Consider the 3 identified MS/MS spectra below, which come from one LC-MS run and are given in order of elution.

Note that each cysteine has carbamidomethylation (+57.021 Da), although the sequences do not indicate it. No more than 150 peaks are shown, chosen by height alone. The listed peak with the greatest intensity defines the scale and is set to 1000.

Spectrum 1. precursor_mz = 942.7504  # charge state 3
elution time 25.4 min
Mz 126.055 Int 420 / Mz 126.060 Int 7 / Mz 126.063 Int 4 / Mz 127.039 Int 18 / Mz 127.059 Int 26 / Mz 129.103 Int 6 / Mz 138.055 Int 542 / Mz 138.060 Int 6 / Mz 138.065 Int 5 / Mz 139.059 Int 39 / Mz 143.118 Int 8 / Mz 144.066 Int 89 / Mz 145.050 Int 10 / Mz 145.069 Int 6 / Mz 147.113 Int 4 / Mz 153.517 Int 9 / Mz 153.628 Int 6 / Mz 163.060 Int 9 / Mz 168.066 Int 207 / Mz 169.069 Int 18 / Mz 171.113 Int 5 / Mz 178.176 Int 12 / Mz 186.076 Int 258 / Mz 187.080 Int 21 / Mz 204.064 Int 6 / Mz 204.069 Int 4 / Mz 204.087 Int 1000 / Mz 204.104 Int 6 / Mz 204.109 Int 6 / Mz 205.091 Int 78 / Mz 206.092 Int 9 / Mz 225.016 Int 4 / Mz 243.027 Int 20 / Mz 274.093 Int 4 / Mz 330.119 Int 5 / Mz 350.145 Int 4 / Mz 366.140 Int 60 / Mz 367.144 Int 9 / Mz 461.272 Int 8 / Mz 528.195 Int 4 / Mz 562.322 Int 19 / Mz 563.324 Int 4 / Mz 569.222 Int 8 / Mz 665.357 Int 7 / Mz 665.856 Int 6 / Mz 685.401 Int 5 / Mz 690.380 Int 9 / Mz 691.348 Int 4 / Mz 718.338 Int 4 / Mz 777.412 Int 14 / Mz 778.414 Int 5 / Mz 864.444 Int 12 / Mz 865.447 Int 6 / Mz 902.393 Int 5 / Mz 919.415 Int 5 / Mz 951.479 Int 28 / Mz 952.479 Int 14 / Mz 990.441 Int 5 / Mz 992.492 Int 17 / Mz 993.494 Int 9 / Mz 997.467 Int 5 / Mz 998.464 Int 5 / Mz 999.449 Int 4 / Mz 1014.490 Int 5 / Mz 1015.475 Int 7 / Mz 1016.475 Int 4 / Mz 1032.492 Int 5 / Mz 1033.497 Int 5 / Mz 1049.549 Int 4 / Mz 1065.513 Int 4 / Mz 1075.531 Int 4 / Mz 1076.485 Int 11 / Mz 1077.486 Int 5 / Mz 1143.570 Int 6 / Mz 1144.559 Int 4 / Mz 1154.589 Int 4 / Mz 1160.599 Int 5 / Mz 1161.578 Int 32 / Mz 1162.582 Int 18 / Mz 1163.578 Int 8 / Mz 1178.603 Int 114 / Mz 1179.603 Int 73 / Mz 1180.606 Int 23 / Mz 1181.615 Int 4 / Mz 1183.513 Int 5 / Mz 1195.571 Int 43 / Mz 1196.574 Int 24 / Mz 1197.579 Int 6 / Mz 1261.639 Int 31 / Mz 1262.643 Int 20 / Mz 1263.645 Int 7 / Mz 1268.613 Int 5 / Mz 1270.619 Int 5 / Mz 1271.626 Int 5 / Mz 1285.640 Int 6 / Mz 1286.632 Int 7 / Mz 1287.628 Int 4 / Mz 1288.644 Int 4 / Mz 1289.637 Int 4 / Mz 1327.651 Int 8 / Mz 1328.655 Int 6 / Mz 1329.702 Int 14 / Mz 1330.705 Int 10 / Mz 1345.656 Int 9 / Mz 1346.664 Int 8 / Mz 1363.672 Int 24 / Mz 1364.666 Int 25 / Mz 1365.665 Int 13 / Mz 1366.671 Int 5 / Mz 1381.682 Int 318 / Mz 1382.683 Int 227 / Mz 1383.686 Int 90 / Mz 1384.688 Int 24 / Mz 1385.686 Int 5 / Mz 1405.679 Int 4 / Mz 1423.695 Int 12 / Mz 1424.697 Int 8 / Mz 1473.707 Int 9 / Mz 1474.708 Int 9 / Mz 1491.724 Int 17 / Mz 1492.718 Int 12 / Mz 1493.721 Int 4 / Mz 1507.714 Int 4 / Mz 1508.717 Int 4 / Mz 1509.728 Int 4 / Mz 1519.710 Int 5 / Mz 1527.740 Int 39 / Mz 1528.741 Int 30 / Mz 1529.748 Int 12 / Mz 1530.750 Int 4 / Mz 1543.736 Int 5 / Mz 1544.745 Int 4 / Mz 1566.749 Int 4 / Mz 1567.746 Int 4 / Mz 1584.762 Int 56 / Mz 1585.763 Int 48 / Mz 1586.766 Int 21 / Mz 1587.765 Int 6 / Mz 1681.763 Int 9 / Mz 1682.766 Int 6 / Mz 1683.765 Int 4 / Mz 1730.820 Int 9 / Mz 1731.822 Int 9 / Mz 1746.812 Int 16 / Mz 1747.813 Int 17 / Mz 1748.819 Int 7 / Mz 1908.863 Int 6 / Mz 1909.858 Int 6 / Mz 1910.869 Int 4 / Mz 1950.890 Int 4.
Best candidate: LNSSSQTNSLK carrying about 1648 Da of N-glycan of unsettled composition (90%)
Marked peaks: 129.103 (y1-H2O); 138.055 (HexNAc fragment oxonium); 139.059 (HexNAc fragment oxonium 13C); 144.066 (HexNAc fragment oxonium); 145.069 (HexNAc fragment oxonium 13C); 168.066 (HexNAc-2H2O oxonium); 169.069 (HexNAc-2H2O oxonium 13C); 186.076 (HexNAc-H2O oxonium); 187.080 (HexNAc-H2O oxonium 13C); 204.087 (HexNAc oxonium); 205.091 (HexNAc oxonium 13C); 206.092 (HexNAc oxonium 13C2); 366.140 (HexHexNAc oxonium); 367.144 (HexHexNAc oxonium 13C); 562.322 (y5); 563.324 (y5 13C); 777.412 (y7); 778.414 (y7 13C); 864.444 (y8); 865.447 (y8 13C); 951.479 (y9); 952.479 (y9 13C); 1178.603 (Y0); 1179.603 (Y0 13C); 1180.606 (Y0 13C2); 1181.615 (Y0 13C3); 1381.682 (Y1); 1382.683 (Y1 13C); 1383.686 (Y1 13C2); 1384.688 (Y1 13C3); 1527.740 (Y1+Fuc); 1528.741 (Y1+Fuc 13C); 1529.748 (Y1+Fuc 13C2); 1530.750 (Y1+Fuc 13C3); 1584.762 (Y2); 1585.763 (Y2 13C); 1586.766 (Y2 13C2); 1587.765 (Y2 13C3); 1746.812 (Y3); 1747.813 (Y3 13C); 1748.819 (Y3 13C2)

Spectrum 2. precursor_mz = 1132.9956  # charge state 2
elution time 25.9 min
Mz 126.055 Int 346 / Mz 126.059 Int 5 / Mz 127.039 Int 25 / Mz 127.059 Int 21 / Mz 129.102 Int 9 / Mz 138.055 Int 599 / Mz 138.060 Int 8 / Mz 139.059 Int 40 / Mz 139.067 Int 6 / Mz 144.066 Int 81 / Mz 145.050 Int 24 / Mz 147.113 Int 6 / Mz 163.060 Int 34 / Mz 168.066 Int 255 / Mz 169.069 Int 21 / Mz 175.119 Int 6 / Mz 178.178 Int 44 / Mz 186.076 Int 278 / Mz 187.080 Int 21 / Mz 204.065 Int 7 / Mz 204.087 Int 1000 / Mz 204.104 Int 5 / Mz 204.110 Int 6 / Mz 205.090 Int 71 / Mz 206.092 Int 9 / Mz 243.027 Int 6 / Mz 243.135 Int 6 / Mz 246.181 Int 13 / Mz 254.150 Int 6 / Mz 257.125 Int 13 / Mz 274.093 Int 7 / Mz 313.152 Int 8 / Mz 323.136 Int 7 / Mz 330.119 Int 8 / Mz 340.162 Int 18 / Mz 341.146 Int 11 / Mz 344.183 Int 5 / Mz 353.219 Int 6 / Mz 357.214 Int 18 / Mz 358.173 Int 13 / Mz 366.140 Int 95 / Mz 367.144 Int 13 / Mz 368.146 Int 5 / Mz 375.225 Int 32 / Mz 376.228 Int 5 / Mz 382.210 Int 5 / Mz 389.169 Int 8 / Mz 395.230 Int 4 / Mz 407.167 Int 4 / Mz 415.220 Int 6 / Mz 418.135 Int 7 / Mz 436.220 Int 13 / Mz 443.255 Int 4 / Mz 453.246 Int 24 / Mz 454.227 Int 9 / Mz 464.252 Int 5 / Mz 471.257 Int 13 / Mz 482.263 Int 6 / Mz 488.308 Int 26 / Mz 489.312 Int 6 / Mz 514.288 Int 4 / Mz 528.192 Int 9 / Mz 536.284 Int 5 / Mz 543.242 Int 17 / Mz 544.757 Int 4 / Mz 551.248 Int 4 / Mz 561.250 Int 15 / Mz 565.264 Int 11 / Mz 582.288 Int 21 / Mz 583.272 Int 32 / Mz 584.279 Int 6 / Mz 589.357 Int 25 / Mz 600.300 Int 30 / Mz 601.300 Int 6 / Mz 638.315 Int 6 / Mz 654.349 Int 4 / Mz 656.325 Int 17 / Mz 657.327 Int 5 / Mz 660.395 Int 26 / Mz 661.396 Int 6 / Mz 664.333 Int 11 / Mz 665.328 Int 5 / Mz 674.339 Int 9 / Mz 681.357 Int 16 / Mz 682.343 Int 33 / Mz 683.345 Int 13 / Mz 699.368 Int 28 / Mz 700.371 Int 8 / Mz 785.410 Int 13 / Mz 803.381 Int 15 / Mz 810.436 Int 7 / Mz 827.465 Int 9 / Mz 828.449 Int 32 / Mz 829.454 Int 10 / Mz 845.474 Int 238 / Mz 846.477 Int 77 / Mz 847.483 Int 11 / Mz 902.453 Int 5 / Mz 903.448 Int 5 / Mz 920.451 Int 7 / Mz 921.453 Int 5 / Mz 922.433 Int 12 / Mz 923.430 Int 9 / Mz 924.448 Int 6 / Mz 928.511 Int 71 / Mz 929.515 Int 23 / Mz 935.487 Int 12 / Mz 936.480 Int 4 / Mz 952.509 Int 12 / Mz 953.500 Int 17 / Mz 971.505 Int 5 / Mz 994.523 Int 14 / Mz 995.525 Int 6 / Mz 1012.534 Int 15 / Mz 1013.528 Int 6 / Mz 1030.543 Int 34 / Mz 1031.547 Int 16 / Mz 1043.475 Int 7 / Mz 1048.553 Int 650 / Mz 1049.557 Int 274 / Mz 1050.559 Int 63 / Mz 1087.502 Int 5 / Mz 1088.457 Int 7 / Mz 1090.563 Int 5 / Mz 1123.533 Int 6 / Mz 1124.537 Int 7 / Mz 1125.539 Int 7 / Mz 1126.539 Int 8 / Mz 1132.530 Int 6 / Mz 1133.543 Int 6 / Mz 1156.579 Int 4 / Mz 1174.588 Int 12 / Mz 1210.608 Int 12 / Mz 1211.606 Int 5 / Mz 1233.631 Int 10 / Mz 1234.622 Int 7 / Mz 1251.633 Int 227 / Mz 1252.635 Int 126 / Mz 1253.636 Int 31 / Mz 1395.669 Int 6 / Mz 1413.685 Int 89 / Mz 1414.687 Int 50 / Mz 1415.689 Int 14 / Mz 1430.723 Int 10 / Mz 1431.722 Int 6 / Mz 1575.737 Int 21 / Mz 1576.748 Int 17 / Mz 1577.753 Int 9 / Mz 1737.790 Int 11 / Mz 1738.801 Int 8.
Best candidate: AN[+1419.5022]ATIEVK (90%)
Modified residues: an N-glycan of composition HexNAc3Hex5 on N2
Intensity explained: 79%
Cleavages seen: 6 of 7
Marked peaks: 129.102 (y1-H2O); 138.055 (HexNAc fragment oxonium); 139.059 (HexNAc fragment oxonium 13C); 144.066 (HexNAc fragment oxonium); 168.066 (HexNAc-2H2O oxonium); 169.069 (HexNAc-2H2O oxonium 13C); 186.076 (HexNAc-H2O oxonium); 187.080 (HexNAc-H2O oxonium 13C); 204.087 (HexNAc oxonium); 205.090 (HexNAc oxonium 13C); 206.092 (HexNAc oxonium 13C2); 243.135 (int(IE)); 246.181 (y2); 257.125 (b3); 340.162 (b4-H2O); 341.146 (b4-NH3); 344.183 (int(TIE)); 357.214 (y3-H2O); 358.173 (b4); 366.140 (HexHexNAc oxonium); 367.144 (HexHexNAc oxonium 13C); 368.146 (HexHexNAc oxonium 13C2); 375.225 (y3); 376.228 (y3 13C); 415.220 (int(ATIE)); 453.246 (b5-H2O); 471.257 (b5); 488.308 (y4); 489.312 (y4 13C); 582.288 (b6-H2O); 583.272 (b6-NH3); 584.279 (b6-NH3 13C); 589.357 (y5); 600.300 (b6); 601.300 (b6 13C); 660.395 (y6); 661.396 (y6 13C); 681.357 (b7-H2O); 682.343 (b7-NH3); 683.345 (b7-NH3 13C); 699.368 (b7); 700.371 (b7 13C); 845.474 (Y0); 846.477 (Y0 13C); 847.483 (Y0 13C2); 1048.553 (Y1); 1049.557 (Y1 13C); 1050.559 (Y1 13C2); 1251.633 (Y2); 1252.635 (Y2 13C); 1253.636 (Y2 13C2); 1413.685 (Y3); 1414.687 (Y3 13C); 1415.689 (Y3 13C2); 1575.737 (Y4); 1576.748 (Y4 13C); 1577.753 (Y4 13C2); 1737.790 (Y5); 1738.801 (Y5 13C)

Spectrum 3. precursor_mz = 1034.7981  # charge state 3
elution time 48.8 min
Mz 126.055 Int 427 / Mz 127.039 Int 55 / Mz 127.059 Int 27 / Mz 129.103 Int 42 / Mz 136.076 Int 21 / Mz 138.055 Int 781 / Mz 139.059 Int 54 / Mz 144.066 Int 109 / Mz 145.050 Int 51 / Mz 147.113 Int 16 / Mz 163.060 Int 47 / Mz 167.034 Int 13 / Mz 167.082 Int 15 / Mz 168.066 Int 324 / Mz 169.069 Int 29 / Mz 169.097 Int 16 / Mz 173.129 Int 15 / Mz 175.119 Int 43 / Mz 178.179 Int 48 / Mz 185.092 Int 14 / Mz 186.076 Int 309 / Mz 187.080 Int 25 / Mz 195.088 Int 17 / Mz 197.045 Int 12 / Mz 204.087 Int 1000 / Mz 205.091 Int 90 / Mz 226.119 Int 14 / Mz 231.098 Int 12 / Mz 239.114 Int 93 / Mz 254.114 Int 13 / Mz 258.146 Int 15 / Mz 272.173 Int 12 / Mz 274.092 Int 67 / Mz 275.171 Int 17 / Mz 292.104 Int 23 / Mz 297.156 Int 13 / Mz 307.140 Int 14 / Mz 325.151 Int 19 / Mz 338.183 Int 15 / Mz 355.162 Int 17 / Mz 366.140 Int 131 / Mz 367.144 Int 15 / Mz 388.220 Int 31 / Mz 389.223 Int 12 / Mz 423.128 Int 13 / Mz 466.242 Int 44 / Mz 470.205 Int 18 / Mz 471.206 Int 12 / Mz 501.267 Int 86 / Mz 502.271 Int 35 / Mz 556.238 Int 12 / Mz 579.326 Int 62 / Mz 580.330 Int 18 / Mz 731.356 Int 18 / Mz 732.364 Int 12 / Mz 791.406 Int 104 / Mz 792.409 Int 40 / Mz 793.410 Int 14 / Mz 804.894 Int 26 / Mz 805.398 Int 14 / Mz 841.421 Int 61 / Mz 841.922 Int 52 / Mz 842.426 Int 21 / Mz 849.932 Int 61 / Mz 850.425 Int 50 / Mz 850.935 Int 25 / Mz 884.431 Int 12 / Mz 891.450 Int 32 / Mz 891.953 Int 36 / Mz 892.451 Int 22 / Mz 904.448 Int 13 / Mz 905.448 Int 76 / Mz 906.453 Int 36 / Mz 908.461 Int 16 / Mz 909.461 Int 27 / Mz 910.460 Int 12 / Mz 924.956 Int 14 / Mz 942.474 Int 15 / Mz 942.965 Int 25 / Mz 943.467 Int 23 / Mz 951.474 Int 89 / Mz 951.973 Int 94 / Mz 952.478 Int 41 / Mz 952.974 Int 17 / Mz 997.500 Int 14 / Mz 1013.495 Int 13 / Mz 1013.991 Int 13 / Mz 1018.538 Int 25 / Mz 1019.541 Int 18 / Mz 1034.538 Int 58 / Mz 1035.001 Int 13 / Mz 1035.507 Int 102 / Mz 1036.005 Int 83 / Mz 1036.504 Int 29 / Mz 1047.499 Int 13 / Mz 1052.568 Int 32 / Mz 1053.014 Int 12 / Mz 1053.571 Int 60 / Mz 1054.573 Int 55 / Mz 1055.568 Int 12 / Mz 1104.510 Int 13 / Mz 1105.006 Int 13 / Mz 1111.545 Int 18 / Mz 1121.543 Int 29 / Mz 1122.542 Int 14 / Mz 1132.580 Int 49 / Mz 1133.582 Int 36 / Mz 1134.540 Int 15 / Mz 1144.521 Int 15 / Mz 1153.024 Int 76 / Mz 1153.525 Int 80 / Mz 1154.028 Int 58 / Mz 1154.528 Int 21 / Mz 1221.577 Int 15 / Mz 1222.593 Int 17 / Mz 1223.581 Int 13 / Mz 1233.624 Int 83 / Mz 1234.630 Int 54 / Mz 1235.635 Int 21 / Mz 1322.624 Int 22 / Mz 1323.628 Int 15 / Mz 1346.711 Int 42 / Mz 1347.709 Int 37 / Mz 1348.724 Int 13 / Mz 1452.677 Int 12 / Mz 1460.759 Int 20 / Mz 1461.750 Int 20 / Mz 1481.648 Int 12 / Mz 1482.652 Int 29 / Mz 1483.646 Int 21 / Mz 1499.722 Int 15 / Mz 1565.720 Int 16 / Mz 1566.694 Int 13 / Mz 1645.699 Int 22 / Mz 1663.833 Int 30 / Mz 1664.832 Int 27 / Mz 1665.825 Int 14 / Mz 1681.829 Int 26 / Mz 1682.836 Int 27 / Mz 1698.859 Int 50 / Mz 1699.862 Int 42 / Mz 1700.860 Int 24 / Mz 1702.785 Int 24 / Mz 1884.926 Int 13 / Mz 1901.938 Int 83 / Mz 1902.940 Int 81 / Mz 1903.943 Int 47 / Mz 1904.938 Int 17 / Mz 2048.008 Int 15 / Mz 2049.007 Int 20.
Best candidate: THNLTNLNPDLQYR, glycosylated (about 1404 Da of glycan, composition uncertain) (90%)
Marked peaks: 136.076 (imm. Y); 138.055 (HexNAc fragment oxonium); 139.059 (HexNAc fragment oxonium 13C); 144.066 (HexNAc fragment oxonium); 168.066 (HexNAc-2H2O oxonium); 169.069 (HexNAc-2H2O oxonium 13C); 175.119 (y1); 186.076 (HexNAc-H2O oxonium); 187.080 (HexNAc-H2O oxonium 13C); 204.087 (HexNAc oxonium); 205.091 (HexNAc oxonium 13C); 239.114 (b2); 338.183 (y2); 366.140 (HexHexNAc oxonium); 367.144 (HexHexNAc oxonium 13C); 466.242 (b4); 579.326 (y4); 580.330 (y4 13C); 791.406 (y6); 792.409 (y6 13C); 793.410 (y6 13C2); 849.932 (Y0++); 905.448 (y7); 906.453 (y7 13C); 908.461 (b8); 951.474 (Y1++); 951.973 (Y1++ 13C); 952.478 (Y1++ 13C2); 952.974 (Y1++ 13C3); 1018.538 (y8); 1019.541 (y8 13C); 1053.014 (Y2++); 1132.580 (y9); 1133.582 (y9 13C); 1233.624 (b11); 1234.630 (b11 13C); 1235.635 (b11 13C2); 1346.711 (y11); 1347.709 (y11 13C); 1348.724 (y11 13C2); 1460.759 (y12); 1461.750 (y12 13C); 1698.859 (Y0); 1699.862 (Y0 13C); 1700.860 (Y0 13C2); 1901.938 (Y1); 1902.940 (Y1 13C); 1903.943 (Y1 13C2); 1904.938 (Y1 13C3); 2048.008 (Y1+Fuc); 2049.007 (Y1+Fuc 13C)

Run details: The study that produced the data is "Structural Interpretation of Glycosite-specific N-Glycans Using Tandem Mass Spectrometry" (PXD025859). Sample conditions: organism: Mus musculus; material: brain; treatment: untreated; extract: MAX glycopeptide enrichment. Peptides were produced with trypsin as the protease. Spectra were recorded on Orbitrap Fusion Lumos using HCD fragmentation.